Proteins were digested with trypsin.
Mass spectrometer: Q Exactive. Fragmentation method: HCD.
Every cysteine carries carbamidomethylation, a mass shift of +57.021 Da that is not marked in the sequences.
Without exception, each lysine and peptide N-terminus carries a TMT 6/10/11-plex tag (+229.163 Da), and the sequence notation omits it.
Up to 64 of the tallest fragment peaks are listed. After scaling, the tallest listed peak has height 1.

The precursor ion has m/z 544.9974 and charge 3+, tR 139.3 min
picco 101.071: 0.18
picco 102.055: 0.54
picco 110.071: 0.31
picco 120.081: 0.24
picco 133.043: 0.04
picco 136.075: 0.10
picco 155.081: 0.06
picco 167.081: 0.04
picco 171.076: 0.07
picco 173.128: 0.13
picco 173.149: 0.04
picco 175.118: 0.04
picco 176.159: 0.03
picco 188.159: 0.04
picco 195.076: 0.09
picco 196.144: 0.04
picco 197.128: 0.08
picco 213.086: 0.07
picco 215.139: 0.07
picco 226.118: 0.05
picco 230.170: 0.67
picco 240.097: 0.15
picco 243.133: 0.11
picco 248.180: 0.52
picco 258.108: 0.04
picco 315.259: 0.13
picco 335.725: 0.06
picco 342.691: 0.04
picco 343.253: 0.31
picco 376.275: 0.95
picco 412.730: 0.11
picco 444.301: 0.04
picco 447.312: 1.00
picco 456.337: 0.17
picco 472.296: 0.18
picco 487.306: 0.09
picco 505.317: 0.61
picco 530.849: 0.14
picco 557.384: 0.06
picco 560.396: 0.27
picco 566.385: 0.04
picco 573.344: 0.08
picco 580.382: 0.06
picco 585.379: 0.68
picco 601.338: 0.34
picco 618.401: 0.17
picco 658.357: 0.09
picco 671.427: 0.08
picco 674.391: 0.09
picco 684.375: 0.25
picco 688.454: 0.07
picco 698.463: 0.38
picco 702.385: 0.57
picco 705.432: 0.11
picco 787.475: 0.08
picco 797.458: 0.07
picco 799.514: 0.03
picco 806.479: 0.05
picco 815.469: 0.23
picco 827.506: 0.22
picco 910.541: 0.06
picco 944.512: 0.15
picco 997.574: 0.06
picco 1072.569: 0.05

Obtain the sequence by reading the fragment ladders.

The precursor at m/z 544.9974 with charge 3+ has a neutral mass of 1631.970 Da.

y ladder from the C-terminus, baseline water + proton = 19.018:
y1 376.275: +357.257 = K(+229.16)
y2 505.317: +129.042 = E
y3 618.401: +113.084 = L/I
y4 705.432: +87.031 = S
y5 806.479: +101.047 = T
From the final y ion to the whole peptide (MH+): 826.50 = residues left unassigned

b series, read from the N-terminus, starting from a proton (1.007):
b1 343.253: +342.246 = L/I with the terminal +229.16
b2 456.337: +113.084 = L/I
b3 585.379: +129.042 = E
b4 698.463: +113.084 = L/I
b5 827.506: +129.043 = E

The peptide assignment is ILELETSLEK, for which the calculated mass is 1631.975 Da. These steps cannot tell L from I.

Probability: 0.99
Fragment ions:
y1: 376.275
y2: 505.317
y3: 618.401
y4: 705.432
y5: 806.479
b1: 343.253
b2: 456.337
b3: 585.379
b4: 698.463
b5: 827.506
y2-H2O: 487.306
b6-H2O: 910.541
b7-H2O: 997.574
a1: 315.259
a3: 557.384
a5: 799.514
imm(E): 102.055
intact tag: 230.170